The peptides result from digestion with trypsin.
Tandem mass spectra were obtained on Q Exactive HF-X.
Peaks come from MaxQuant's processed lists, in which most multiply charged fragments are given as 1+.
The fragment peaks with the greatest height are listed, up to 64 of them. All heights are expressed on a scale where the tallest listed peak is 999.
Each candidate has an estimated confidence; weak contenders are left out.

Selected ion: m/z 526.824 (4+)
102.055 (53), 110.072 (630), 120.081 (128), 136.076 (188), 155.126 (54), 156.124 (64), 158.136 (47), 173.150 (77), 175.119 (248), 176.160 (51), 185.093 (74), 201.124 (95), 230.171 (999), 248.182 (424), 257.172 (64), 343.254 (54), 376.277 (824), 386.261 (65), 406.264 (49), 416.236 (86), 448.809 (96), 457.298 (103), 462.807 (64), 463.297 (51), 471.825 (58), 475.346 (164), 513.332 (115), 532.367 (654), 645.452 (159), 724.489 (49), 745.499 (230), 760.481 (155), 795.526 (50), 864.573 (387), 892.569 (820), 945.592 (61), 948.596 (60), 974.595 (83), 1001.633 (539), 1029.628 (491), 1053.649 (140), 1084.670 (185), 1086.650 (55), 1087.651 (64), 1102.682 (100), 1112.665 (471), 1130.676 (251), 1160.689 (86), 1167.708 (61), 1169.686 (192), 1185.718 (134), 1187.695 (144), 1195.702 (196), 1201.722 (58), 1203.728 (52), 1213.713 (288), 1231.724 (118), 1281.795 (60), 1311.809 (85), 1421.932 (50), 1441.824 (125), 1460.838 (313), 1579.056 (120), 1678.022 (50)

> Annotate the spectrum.
110.07: imm H
120.08: imm F
230.17: tag ion
376.28: y1
475.35: y2
532.37: y3
645.45: y4
745.50: b3
760.48: y5
864.57: a4
892.57: b4
1001.63: a5
1029.63: b5
1102.68: a6
1112.67: b6-H2O
1130.68: b6
1195.70: y9-NH3
1203.73: a7
1213.71: b7-H2O
1231.72: b7
1441.82: b9-H2O

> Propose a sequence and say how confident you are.
[TMT6plex]-TK[TMT6plex]GFHTTIDIGVK[TMT6plex]
Estimated probability: 0.99
Other possibilities: nothing close

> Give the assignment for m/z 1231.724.
m/z 1231.724 is due to b7, that is, the first 7 residues (TKGFHTT), charge 1+.

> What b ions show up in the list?
b3, b4, b5, b6 and b7.

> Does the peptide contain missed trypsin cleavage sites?
Yes, 1; the enzyme did not cut after K2.